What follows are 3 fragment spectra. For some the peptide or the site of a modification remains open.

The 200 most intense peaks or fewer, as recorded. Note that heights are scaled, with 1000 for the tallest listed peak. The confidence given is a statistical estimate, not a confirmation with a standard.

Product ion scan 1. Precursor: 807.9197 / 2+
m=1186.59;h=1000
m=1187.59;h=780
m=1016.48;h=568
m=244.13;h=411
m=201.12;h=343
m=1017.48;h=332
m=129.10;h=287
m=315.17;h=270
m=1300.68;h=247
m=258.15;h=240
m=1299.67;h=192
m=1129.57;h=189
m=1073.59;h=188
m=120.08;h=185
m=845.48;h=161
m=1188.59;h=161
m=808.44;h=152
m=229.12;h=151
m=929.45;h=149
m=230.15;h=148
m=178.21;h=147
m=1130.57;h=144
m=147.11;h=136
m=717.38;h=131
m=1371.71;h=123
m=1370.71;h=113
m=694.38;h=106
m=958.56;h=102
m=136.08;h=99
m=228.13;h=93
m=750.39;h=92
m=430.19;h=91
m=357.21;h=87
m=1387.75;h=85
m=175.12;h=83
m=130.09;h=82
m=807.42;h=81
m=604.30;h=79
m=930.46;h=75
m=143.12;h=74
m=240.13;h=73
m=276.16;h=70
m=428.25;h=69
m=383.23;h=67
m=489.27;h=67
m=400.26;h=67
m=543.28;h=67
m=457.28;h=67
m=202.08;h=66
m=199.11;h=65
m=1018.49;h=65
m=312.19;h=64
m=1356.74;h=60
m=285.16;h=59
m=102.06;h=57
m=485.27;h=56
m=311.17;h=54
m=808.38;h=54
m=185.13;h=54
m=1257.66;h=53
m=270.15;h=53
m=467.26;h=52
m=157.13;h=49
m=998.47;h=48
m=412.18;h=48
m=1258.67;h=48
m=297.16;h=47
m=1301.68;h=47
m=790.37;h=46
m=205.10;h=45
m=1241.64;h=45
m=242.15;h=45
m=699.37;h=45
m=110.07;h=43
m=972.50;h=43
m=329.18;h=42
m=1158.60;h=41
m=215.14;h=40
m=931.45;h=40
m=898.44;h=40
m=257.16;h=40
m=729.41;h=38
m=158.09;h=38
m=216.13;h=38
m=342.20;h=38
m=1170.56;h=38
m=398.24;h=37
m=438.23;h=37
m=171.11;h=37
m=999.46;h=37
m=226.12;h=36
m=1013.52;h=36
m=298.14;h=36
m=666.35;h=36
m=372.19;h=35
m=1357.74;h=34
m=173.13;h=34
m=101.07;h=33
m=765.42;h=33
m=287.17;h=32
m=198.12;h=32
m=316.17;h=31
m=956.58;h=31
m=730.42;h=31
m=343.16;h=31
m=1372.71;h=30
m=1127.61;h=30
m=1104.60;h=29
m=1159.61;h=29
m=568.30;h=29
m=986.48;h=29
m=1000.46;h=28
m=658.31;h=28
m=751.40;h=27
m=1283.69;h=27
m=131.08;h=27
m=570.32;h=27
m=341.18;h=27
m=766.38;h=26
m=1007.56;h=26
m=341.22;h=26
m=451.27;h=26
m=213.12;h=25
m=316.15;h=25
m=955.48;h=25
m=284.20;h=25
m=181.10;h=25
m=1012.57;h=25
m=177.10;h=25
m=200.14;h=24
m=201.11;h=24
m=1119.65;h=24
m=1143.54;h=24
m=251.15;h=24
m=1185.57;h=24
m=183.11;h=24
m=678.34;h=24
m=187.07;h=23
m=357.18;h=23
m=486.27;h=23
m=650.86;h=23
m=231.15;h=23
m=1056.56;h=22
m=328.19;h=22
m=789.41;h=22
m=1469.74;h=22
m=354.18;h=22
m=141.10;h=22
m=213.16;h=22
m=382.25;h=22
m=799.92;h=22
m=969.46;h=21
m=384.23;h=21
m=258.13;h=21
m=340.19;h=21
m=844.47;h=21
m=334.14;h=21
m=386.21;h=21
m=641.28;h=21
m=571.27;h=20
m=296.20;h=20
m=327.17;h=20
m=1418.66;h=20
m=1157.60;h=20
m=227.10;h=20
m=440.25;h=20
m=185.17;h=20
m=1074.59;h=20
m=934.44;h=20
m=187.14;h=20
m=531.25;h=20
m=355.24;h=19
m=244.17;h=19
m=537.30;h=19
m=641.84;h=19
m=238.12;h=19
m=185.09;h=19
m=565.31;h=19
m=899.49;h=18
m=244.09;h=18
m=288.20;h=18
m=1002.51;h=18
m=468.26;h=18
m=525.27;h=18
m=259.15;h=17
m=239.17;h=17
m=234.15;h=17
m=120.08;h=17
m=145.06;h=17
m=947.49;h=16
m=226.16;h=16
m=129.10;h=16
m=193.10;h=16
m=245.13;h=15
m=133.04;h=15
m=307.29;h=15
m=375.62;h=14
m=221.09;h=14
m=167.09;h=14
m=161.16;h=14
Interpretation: no confident match
Observed mass: 1613.825 Da

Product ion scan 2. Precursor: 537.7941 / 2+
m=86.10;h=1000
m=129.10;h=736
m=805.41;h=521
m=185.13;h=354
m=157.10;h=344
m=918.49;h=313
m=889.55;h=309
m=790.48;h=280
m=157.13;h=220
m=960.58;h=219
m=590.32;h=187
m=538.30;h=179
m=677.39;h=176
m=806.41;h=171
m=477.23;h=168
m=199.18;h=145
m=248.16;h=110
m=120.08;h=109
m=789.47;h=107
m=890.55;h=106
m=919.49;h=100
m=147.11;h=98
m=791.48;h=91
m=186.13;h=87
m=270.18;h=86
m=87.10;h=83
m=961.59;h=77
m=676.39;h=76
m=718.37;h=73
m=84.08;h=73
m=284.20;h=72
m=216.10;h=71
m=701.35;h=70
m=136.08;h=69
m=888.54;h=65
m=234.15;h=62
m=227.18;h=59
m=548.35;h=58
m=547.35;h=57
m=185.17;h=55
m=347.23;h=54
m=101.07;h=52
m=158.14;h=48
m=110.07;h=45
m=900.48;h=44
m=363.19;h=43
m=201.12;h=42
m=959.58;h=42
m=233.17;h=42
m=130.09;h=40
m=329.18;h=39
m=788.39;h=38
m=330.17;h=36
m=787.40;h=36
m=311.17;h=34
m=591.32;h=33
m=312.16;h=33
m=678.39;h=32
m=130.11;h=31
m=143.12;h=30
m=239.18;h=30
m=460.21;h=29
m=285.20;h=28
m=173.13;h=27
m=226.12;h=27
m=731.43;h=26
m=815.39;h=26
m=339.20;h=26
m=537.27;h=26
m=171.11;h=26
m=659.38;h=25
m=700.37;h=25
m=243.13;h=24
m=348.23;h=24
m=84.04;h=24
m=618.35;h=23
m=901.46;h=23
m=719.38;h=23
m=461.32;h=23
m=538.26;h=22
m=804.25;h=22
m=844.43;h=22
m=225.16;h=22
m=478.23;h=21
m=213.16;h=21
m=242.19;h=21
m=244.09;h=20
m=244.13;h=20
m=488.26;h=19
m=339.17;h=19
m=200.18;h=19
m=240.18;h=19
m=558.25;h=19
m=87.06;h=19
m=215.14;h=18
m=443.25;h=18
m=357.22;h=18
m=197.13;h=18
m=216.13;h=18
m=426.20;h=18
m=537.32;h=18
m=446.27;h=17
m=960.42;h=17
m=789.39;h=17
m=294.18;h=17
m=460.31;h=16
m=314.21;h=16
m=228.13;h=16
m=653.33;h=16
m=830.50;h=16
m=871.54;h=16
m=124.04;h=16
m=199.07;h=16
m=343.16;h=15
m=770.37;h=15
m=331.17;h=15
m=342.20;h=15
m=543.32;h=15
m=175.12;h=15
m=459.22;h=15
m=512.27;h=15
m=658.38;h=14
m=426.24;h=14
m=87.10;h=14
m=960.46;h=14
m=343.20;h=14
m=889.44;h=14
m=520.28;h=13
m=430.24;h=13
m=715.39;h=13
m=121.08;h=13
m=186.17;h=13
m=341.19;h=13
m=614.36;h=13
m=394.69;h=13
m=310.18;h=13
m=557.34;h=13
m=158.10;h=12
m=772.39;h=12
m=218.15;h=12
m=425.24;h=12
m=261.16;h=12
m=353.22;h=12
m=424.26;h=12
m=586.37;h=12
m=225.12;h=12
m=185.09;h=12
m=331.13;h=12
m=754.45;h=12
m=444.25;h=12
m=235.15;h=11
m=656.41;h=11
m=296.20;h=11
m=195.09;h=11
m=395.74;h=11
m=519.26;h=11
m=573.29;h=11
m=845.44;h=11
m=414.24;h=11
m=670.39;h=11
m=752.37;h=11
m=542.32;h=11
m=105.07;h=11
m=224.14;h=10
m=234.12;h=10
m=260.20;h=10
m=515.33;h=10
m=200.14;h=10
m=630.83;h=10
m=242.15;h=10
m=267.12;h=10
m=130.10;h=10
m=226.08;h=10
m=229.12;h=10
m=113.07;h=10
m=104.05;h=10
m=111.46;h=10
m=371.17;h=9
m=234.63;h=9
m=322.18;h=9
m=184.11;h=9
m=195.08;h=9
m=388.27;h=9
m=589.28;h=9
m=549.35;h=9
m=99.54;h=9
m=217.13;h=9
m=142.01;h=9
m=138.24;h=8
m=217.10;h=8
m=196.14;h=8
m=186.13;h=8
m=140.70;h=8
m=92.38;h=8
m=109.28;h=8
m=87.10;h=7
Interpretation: [Acetyl]-ILSQINDTK selected as M+1
Confidence in the match: probable
Next best: none in contention
Modifications: acetylation on the N-terminus
Molecular formula: C46H80N12O17
Observed mass: 1073.574 Da (M+1 peak)
Fragment ions: 84.04: imm Q-NH3 | 84.08: imm K-NH3 | 86.10: imm L/I | 87.06: imm N | 87.10: imm L/I isotope | 87.10: imm L/I isotope | 101.07: imm Q | 129.10: y1-H2O | 130.09: y1-NH3 | 130.11: y1-H2O isotope | 147.11: y1 | 248.16: y2 | 311.17: int LSQ-H2O | 329.18: int LSQ | 331.13: int NDT | 343.16: int IND | 363.19: y3 | 394.69: y7-NH3^2 | 459.22: y4-H2O | 460.21: y4-NH3 | 477.23: y4 | 478.23: y4 isotope | 573.29: y5-NH3 | 590.32: y5 | 591.32: y5 isotope | 700.37: y6-H2O | 701.35: y6-NH3 | 718.37: y6 | 719.38: y6 isotope | 787.40: y7-H2O | 788.39: y7-NH3 | 789.39: y7-NH3 isotope | 805.41: y7 | 806.41: y7 isotope | 900.48: y8-H2O | 901.46: y8-NH3 | 918.49: y8 | 919.49: y8 isotope

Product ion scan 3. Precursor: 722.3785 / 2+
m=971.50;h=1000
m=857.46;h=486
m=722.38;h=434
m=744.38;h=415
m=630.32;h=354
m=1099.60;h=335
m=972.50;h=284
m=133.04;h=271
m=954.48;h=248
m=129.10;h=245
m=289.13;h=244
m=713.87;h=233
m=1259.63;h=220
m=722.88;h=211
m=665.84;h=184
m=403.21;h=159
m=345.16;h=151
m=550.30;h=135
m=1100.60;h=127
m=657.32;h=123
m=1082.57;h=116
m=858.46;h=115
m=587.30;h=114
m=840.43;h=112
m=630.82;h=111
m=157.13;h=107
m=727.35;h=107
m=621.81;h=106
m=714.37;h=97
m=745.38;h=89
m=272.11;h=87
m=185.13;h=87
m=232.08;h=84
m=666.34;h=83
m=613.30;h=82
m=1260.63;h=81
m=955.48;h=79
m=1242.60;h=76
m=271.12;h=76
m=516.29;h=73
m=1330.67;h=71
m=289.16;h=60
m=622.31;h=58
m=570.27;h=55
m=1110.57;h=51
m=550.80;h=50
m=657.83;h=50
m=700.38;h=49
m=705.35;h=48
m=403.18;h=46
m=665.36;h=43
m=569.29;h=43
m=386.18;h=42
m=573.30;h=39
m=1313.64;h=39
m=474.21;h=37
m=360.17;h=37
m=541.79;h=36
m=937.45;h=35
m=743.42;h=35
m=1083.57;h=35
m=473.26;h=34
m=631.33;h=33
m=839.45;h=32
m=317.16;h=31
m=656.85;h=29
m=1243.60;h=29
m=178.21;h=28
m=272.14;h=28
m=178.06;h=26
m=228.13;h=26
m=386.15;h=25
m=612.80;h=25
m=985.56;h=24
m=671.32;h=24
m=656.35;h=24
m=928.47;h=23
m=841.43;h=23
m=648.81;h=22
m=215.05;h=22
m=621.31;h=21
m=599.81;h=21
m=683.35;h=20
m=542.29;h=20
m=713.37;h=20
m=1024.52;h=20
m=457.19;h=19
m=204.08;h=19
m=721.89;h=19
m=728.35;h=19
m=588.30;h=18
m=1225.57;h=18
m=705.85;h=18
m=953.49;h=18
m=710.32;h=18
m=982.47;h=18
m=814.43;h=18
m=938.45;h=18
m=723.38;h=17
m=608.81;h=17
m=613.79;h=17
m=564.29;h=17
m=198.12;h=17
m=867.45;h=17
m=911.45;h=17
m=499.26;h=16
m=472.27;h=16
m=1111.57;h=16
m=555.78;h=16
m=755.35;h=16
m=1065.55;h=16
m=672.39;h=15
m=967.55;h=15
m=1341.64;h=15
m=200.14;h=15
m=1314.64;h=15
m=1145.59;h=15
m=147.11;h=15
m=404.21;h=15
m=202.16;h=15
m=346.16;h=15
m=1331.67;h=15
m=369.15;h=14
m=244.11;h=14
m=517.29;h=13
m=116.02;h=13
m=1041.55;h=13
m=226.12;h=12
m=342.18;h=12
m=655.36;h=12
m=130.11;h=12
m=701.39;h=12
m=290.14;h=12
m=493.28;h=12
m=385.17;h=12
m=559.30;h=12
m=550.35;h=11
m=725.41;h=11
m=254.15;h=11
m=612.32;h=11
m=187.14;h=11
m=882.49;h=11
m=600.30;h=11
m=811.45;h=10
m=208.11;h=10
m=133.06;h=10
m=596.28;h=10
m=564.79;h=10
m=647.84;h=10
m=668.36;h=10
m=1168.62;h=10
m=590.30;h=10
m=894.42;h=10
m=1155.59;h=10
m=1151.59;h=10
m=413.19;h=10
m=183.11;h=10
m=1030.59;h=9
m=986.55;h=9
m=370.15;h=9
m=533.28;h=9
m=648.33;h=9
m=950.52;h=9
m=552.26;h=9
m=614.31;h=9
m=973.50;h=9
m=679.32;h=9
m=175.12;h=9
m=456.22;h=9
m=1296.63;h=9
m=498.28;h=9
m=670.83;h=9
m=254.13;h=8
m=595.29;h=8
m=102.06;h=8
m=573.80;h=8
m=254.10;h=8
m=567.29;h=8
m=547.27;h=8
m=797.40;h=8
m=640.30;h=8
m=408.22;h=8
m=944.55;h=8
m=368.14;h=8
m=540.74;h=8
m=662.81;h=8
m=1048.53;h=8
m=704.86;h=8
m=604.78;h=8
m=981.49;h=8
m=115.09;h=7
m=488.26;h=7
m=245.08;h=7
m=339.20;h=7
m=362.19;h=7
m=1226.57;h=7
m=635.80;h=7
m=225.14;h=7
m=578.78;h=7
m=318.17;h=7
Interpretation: IAC[Carbamidomethyl]KNLNNINRN
Confidence in the match: secure
Next best: none in contention
Modifications: carbamidomethylation on C3
Molecular formula: C58H102N22O19S
Mass error: +0.8 ppm
Observed mass: 1442.742 Da
Fragment ions: 133.04: imm C(cam) | 133.06: y1 | 157.13: a2 | 185.13: b2 | 200.14: int NL-CO | 204.08: int AC[Carbamidomethyl]-CO | 228.13: int NL | 232.08: int AC[Carbamidomethyl] | 272.14: y2-NH3 | 289.13: int C[Carbamidomethyl]K | 289.16: y2 | 290.14: int C[Carbamidomethyl]K isotope | 317.16: a3 | 318.17: a3 isotope | 342.18: b6-NH3^2 | 345.16: b3 | 346.16: b3 isotope | 360.17: int AC[Carbamidomethyl]K | 386.18: y3-NH3 | 403.18: int C[Carbamidomethyl]KN | 403.21: y3 | 404.21: y3 isotope | 456.22: int NLNN | 473.26: b4 | 474.21: int AC[Carbamidomethyl]KN | 498.28: y4-H2O | 499.26: y4-NH3 | 516.29: y4 | 517.29: y4 isotope | 541.79: y9-NH3^2 | 542.29: y9-NH3^2 isotope | 550.30: y9^2 | 550.80: y9^2 isotope | 559.30: a5 | 569.29: b5-H2O | 570.27: b5-NH3 | 587.30: b5 | 588.30: b5 isotope | 621.81: y10-NH3^2 | 622.31: y10-NH3^2 isotope | 647.84: b11-NH3^2 | 656.35: b11^2 | 656.85: b11^2 isotope | 657.32: y11-NH3^2 | 657.83: y11-NH3^2 isotope | 665.84: y11^2 | 666.34: y11^2 isotope | 672.39: a6 | 683.35: b6-NH3 | 700.38: b6 | 701.39: b6 isotope | 713.37: parent-H2O^2 | 713.87: parent-NH3^2 | 714.37: parent-NH3^2 isotope | 722.38: parent^2 | 722.88: parent^2 isotope | 723.38: parent^2 2nd isotope | 727.35: y6-NH3 | 728.35: y6-NH3 isotope | 744.38: y6 | 745.38: y6 isotope | 797.40: b7-NH3 | 814.43: b7 | 840.43: y7-NH3 | 841.43: y7-NH3 isotope | 857.46: y7 | 858.46: y7 isotope | 911.45: b8-NH3 | 928.47: b8 | 954.48: y8-NH3 | 955.48: y8-NH3 isotope | 971.50: y8 | 972.50: y8 isotope | 973.50: y8 2nd isotope | 1024.52: b9-NH3 | 1041.55: b9 | 1082.57: y9-NH3 | 1083.57: y9-NH3 isotope | 1099.60: y9 | 1100.60: y9 isotope | 1155.59: b10 | 1242.60: y10-NH3 | 1243.60: y10-NH3 isotope | 1259.63: y10 | 1260.63: y10 isotope | 1313.64: y11-NH3 | 1314.64: y11-NH3 isotope | 1330.67: y11 | 1331.67: y11 isotope

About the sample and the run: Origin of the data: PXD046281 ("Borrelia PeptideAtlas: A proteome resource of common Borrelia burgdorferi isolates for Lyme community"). The sample material stems from Borreliella burgdorferi.